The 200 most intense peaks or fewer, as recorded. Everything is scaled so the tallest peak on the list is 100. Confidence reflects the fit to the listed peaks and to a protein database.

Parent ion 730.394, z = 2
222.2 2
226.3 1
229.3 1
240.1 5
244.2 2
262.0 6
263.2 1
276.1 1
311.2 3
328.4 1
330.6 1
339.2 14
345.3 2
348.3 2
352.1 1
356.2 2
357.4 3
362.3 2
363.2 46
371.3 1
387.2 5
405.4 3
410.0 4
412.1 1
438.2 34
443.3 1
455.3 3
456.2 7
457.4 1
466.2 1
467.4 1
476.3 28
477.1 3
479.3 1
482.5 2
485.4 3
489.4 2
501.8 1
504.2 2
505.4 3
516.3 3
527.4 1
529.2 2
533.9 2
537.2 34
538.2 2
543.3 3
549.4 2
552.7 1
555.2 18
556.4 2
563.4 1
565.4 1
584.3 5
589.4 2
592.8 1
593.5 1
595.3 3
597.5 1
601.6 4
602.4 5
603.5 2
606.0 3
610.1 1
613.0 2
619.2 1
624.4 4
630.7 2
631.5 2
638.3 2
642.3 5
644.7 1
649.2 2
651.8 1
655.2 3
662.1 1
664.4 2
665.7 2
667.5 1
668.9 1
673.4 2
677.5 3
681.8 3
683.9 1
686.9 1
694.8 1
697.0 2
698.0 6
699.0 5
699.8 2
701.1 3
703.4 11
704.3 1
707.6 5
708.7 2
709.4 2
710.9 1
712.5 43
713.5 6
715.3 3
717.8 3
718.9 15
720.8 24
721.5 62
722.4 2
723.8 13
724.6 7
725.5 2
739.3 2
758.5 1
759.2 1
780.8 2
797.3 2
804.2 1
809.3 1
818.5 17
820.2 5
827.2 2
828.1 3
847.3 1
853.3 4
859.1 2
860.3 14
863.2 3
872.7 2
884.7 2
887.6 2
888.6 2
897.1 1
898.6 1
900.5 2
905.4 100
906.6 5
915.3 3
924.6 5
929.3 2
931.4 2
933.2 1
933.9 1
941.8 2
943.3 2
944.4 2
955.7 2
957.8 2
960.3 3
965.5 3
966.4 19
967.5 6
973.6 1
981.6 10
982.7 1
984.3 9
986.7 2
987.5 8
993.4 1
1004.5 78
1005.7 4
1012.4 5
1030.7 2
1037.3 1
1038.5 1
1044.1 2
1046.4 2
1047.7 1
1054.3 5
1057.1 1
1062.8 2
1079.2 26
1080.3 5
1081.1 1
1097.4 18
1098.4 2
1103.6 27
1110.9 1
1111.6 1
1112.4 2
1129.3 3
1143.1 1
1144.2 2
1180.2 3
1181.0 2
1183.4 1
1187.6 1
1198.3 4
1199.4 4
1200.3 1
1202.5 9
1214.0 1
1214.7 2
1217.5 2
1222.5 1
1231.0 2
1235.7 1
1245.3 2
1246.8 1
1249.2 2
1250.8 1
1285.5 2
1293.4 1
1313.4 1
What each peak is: 905.4 is y8+, 1004.5 is y9+, 721.5 is p-H2O++, 363.2 is y3+, 438.2 is b4-H2O+, 537.2 is b5-H2O+, 476.3 is y4+, 1103.6 is y10+, 966.4 is b9-H2O+, 1097.4 is b10+, 555.2 is b5+, 818.5 is y7+, 339.2 is b3-H2O+, 703.4 is y6+, 1202.5 is y11+, 984.3 is b9+, 987.5 is y9-NH3+, 456.2 is b4+, 262.0 is y2+, 906.6 is y8+ isotope, 642.3 is b6+, 240.1 is b2-H2O+, 624.4 is b6-H2O+, 853.3 is b8-H2O+, 1005.7 is y9+ isotope, 477.1 is y4+ isotope, 1285.5 is b12+, 589.4 is y5+, 1098.4 is b10+ isotope, 556.4 is b5+ isotope, 457.4 is b4+ isotope, 704.3 is y6+ isotope
Potential peptides:
- EQVVVSDNIITSR - 0.99
Matched intensity: 54%
Source protein: 4-methyl-5(B-hydroxyethyl)-thiazole monophosphate biosynthesis (SAMN02745229_01015, A0A1M5WDL4)
Position in protein: 146-158
Species: Butyrivibrio fibrisolvens

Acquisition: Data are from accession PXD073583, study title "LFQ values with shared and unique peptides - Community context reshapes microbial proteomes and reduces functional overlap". The sample: medium: YCFA medium. Digestion enzyme: trypsin. Fragmentation method: CID. Fragment masses are of low resolution, good to about 0.5 m/z.